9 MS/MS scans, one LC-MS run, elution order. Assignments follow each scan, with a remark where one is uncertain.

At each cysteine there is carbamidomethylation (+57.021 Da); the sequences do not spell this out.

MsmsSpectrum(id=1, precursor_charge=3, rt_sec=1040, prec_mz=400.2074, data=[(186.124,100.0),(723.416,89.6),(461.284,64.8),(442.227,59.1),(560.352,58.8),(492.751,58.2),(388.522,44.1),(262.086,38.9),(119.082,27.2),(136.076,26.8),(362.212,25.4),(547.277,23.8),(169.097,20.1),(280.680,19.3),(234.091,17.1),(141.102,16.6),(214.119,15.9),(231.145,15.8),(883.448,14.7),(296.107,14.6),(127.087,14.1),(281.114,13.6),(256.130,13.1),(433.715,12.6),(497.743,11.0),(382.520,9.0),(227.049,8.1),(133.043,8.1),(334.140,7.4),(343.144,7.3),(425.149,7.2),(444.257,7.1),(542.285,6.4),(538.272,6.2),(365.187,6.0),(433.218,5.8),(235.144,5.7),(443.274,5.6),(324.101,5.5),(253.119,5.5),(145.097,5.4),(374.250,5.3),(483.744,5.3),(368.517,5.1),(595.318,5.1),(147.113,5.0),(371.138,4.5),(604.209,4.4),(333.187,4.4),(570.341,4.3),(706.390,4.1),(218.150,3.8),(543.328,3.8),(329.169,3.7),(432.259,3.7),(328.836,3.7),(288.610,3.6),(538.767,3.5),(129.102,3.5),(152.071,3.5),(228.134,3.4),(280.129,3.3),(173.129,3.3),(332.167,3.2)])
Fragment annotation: 147.11 -> y1 +K; 218.15 -> y2 +A; 374.25 -> y3 +R; 461.28 -> y4 +S; 231.15 -> y4++; 560.35 -> y5 +V; 280.68 -> y5++; 723.42 -> y6 +Y; 362.21 -> y6++; 883.45 -> y7 +C; 442.23 -> y7++; 492.75 -> y8++ +T; 328.84 -> y8+++; 542.29 -> y9++ +V; 214.12 -> b2 +NV; 129.10 -> y1-H2O; 443.27 -> y4-H2O; 444.26 -> y4-NH3; 543.33 -> y5-NH3; 706.39 -> y6-NH3; 433.22 -> y7-H2O++; 433.72 -> y7-NH3++; 483.74 -> y8-H2O++; 186.12 -> a2; 234.09 -> internal-TC-CO; 262.09 -> internal-TC; 296.11 -> internal-CY-CO; 324.10 -> internal-CY; 425.15 -> internal-TCY; 133.04 -> Imm-C(cam); 136.08 -> Imm-Y; 329.17 -> y8+++ M+1
Rank 1: NVTCYVSRAK as its M+1 isotope (0.99)
PTMs: only the fixed ones | Protein's organism: Escherichia coli | Precursor neutral mass: 1197.600 Da (M+1 peak)

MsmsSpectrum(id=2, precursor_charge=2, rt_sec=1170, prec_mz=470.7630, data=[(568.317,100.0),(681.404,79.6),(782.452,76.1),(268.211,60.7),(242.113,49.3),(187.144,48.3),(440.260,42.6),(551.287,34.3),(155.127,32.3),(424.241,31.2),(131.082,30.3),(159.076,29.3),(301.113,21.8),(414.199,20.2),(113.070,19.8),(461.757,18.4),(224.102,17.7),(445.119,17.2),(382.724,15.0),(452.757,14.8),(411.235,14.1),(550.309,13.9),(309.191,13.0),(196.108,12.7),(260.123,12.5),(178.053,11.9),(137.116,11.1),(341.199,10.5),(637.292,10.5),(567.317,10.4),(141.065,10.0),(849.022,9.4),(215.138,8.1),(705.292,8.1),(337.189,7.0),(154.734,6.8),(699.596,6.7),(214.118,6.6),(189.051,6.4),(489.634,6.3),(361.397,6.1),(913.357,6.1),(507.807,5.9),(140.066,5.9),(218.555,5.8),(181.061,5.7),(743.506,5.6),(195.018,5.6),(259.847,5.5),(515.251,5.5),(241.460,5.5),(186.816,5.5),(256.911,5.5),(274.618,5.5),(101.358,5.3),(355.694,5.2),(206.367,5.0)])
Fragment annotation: 155.13 -> y1 +K(+8); 268.21 -> y2 +L; 440.26 -> y4 +GD; 568.32 -> y5 +Q; 681.40 -> y6 +L; 341.20 -> y6++; 782.45 -> y7 +T; 159.08 -> b2 +GT; 260.12 -> b3 +T; 137.12 -> y1-H2O; 550.31 -> y5-H2O; 551.29 -> y5-NH3; 382.72 -> y7-H2O++; 141.07 -> b2-H2O; 242.11 -> b3-H2O; 131.08 -> a2; 461.76 -> prec-H2O++; 187.14 -> internal-TL-CO; 215.14 -> internal-TL; 301.11 -> internal-QGD; 414.20 -> internal-LQGD
Rank 1: GTTLQGDLK(+8) (0.99)
PTMs: a heavy SILAC label on K9 | Precursor mass error: -0.2 ppm | Protein's organism: Escherichia coli | Precursor neutral mass: 939.511 Da

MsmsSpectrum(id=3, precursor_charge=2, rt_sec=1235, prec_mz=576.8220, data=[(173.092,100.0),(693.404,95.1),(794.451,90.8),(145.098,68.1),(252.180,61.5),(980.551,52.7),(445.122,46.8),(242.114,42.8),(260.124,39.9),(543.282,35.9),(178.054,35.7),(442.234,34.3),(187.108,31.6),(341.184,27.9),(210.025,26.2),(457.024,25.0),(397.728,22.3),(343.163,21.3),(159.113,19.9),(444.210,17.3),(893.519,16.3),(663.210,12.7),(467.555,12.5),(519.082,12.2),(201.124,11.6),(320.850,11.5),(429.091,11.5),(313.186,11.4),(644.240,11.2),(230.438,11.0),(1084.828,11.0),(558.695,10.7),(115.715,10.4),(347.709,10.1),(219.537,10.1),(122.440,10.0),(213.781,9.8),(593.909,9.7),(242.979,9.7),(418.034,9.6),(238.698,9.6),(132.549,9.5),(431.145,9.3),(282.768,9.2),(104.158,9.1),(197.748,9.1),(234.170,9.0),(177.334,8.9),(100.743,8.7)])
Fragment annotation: 252.18 -> y2 +PK(+8); 693.40 -> y7; 794.45 -> y8 +T; 397.73 -> y8++; 893.52 -> y9 +V; 980.55 -> y10 +S; 173.09 -> b2 +TA; 260.12 -> b3 +S; 234.17 -> y2-H2O; 242.11 -> b3-H2O; 341.18 -> b4-H2O; 442.23 -> b5-H2O; 145.10 -> a2; 159.11 -> internal-SV-CO; 187.11 -> internal-SV; 201.12 -> internal-VT; 343.16 -> internal-PSSA
Rank 1: TASVTPSSAVPK(+8) (0.90)
PTMs: a heavy SILAC label on K12 | Precursor mass error: +1.5 ppm | Protein's organism: Escherichia coli | Precursor neutral mass: 1151.629 Da

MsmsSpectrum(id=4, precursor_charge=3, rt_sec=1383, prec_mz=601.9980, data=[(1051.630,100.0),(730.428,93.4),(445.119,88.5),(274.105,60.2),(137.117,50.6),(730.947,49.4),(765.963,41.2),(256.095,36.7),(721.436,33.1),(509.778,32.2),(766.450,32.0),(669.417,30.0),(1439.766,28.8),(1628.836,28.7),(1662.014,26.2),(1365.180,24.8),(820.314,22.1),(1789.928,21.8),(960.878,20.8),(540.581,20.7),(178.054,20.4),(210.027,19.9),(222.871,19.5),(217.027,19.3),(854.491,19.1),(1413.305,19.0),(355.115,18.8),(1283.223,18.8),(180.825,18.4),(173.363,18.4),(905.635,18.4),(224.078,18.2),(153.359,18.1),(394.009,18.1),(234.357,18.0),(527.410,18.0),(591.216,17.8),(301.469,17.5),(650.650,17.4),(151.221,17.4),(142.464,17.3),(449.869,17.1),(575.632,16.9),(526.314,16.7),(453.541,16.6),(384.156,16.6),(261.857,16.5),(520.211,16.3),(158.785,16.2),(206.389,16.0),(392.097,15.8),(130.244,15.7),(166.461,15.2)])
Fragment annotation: 669.42 -> y7; 1051.63 -> y11; 526.31 -> y11++; 730.43 -> y16++; 765.96 -> y17++ +A; 274.11 -> b3 +GDT; 137.12 -> y1-H2O; 721.44 -> y16-H2O++; 256.10 -> b3-H2O; 384.16 -> b5-H2O
Rank 1: GDTAGTGGK(+8)PATLSTGAVVK(+8) (0.60)
Precursor neutral mass: 1802.972 Da

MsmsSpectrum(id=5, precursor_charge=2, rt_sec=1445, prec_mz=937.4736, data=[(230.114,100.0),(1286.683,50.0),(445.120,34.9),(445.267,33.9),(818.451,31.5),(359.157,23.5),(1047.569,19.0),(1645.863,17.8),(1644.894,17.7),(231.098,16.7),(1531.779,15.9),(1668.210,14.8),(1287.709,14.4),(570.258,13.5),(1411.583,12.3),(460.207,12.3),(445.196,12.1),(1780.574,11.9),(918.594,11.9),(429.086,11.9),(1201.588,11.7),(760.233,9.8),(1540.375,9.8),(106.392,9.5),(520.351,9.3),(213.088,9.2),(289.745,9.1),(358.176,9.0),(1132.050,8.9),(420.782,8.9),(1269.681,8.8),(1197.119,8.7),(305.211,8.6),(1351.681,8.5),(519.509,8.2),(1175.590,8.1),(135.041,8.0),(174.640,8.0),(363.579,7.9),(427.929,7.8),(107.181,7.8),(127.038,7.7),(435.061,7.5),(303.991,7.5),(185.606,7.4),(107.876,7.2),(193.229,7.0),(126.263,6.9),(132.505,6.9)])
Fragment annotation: 230.11 -> y2 +PN; 1047.57 -> y10; 1286.68 -> y13 +PAA; 231.10 -> b2 +TE; 359.16 -> b3 +Q; 460.21 -> b4 +T; 1531.78 -> b15; 1269.68 -> y13-NH3; 213.09 -> b2-H2O; 570.26 -> b5-H2O; 305.21 -> internal-PAK(+8); 358.18 -> internal-QTQ
Rank 1: TEQTQPAAPAK(+8)PTSDIPN (0.90)
PTMs: a heavy SILAC label on K11 | Precursor mass error: +0.9 ppm | Protein's organism: Escherichia coli | Precursor neutral mass: 1872.933 Da

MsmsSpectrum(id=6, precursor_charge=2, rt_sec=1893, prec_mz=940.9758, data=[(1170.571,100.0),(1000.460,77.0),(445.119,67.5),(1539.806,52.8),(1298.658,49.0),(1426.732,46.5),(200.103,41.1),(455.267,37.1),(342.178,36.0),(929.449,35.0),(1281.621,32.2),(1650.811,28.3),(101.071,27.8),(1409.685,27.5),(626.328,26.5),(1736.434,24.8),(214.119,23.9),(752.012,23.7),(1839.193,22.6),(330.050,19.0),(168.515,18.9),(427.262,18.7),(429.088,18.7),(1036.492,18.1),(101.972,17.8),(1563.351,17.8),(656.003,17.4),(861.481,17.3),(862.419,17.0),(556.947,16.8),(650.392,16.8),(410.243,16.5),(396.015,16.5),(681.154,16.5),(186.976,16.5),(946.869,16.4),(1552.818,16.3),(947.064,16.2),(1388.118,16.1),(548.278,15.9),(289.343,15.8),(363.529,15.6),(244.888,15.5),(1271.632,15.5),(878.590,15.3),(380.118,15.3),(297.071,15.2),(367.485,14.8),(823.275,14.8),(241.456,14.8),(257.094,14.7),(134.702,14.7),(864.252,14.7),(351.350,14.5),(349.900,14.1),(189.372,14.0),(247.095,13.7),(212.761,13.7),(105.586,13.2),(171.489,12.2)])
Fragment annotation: 626.33 -> y5; 929.45 -> y8 +DTS; 1000.46 -> y9 +A; 1170.57 -> y11 +GL; 1298.66 -> y12 +Q; 1426.73 -> y13 +Q; 1539.81 -> y14 +L; 214.12 -> b3 +AAA; 342.18 -> b4 +Q; 455.27 -> b5 +L; 548.28 -> y10-H2O++; 1281.62 -> y12-NH3; 1409.69 -> y13-NH3; 1650.81 -> y15-NH3; 200.10 -> internal-AQ; 101.07 -> Imm-Q
Rank 1: AAAQLQQGLADTSDENLK(+8) (0.90)
PTMs: a heavy SILAC label on K18 | Precursor mass error: +0.2 ppm | Protein's organism: Escherichia coli | Precursor neutral mass: 1879.937 Da

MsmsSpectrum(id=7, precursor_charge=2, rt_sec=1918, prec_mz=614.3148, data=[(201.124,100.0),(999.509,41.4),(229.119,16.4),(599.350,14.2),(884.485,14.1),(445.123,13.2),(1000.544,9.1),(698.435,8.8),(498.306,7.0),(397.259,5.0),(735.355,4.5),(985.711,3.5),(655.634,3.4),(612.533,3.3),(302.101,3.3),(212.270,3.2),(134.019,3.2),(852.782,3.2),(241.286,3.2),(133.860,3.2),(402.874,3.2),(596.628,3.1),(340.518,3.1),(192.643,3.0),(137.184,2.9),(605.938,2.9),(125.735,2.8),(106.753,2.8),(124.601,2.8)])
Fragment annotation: 397.26 -> y3 +LEK(+8); 498.31 -> y4 +T; 599.35 -> y5 +T; 698.44 -> y6 +V; 884.49 -> y8 +GE; 999.51 -> y9 +D; 229.12 -> b2 +DI; 201.12 -> a2; 302.10 -> internal-DGE
Rank 1: DIDGEVTTLEK(+8) (0.99)
PTMs: a heavy SILAC label on K11 | Precursor mass error: +2.3 ppm | Protein's organism: Escherichia coli | Precursor neutral mass: 1226.615 Da

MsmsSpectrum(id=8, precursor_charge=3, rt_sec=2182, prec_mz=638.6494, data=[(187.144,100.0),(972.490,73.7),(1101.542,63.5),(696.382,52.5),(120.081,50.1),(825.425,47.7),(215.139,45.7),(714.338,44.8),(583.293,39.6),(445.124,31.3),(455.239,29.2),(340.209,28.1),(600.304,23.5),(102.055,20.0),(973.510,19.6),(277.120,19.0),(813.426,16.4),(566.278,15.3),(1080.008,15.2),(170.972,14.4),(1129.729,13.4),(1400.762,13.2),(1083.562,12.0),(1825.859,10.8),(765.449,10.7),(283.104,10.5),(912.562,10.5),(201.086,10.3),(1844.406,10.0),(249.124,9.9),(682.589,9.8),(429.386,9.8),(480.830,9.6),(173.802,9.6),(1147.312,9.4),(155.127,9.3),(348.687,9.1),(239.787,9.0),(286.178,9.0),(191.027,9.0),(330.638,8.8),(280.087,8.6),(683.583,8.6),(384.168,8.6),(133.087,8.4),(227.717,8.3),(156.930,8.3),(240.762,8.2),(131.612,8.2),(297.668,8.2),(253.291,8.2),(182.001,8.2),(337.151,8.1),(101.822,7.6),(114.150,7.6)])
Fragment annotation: 155.13 -> y1 +K(+8); 340.21 -> y3 +GQ; 455.24 -> y4 +D; 583.29 -> y5 +Q; 696.38 -> y6 +I; 348.69 -> y6++; 825.43 -> y7 +E; 972.49 -> y8 +F; 1101.54 -> y9 +E; 215.14 -> b2 +TL; 286.18 -> b3 +A; 600.30 -> b6 +EGQ; 714.34 -> b7 +N; 813.43 -> b8 +V; 566.28 -> y5-NH3; 187.14 -> a2; 201.09 -> internal-AE; 249.12 -> internal-EF-CO; 277.12 -> internal-EF; 102.06 -> Imm-E; 120.08 -> Imm-F
Rank 1: TLAEGQNVEFEIQDGQK(+8) (0.99)
PTMs: a heavy SILAC label on K17 | Precursor mass error: +0.3 ppm | Protein's organism: Escherichia coli | Precursor neutral mass: 1912.926 Da

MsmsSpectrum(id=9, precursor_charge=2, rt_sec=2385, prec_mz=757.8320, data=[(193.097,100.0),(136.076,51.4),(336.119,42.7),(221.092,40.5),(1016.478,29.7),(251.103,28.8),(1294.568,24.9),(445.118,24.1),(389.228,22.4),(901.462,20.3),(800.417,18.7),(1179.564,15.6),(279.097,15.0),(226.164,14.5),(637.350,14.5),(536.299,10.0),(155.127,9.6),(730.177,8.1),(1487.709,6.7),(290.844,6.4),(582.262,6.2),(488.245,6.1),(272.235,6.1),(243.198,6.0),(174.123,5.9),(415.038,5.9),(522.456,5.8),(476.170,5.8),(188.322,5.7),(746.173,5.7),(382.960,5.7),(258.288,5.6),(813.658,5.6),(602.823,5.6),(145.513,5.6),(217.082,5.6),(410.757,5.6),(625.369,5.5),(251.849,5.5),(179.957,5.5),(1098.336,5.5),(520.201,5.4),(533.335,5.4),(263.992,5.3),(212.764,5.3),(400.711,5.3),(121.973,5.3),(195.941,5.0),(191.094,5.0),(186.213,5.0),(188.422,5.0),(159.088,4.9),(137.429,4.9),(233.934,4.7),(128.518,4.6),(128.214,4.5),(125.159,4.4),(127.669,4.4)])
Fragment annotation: 155.13 -> y1 +K(+8); 226.16 -> y2 +A; 389.23 -> y3 +Y; 536.30 -> y4 +F; 637.35 -> y5 +T; 800.42 -> y6 +Y; 400.71 -> y6++; 901.46 -> y7 +T; 1016.48 -> y8 +D; 1179.56 -> y9 +Y; 1294.57 -> y10 +D; 221.09 -> b2 +GY; 336.12 -> b3 +D; 193.10 -> a2; 217.08 -> internal-DT; 251.10 -> internal-YD-CO; 279.10 -> internal-YD; 136.08 -> Imm-Y
Rank 1: GYDYDTYTFYAK(+8) (0.99)
PTMs: a heavy SILAC label on K12 | Precursor mass error: +0.1 ppm | Protein's organism: Escherichia coli | Precursor neutral mass: 1513.649 Da

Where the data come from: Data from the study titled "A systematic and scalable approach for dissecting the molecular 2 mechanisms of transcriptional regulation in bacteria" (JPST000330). The specimen is from Escherichia coli. The study combines massively parallel reporter assays, DNA affinity chromatography with SILAC mass spectrometry, and information-theoretic modelling to dissect bacterial promoters in Escherichia coli. Promoter DNA regions, such as those of dgoR and purT, are used as baits to identify the transcription factors that bind them, with scrambled DNA as a control. Proteins were proteolysed with trypsin. Instrument = LTQ Orbitrap Elite; fragmentation = HCD.